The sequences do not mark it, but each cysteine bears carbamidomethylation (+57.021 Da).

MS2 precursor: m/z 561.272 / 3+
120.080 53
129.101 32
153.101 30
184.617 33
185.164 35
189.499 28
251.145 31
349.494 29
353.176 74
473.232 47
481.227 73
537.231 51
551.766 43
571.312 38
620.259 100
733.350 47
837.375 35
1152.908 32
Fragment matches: 129.10 = y1-H2O; 473.23 = y4-CH4SO; 481.23 = b8 2+; 537.23 = y4; 620.26 = b5; 733.35 = b6
Ranked matches:
1. MVHHDIIDAIENM[Oxidation]K 0.90
PTMs: oxidation on M13 | Intensity explained: 43% | Backbone bonds with an ion: 4 of 13 | Observed mass: 1680.794 Da | Stretches of unproven order: M1-D5, I7-D8, A9-I10, E11-K14

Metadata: Proteins were digested with trypsin. Fragment spectra were generated by HCD and measured on Orbitrap Exploris 480.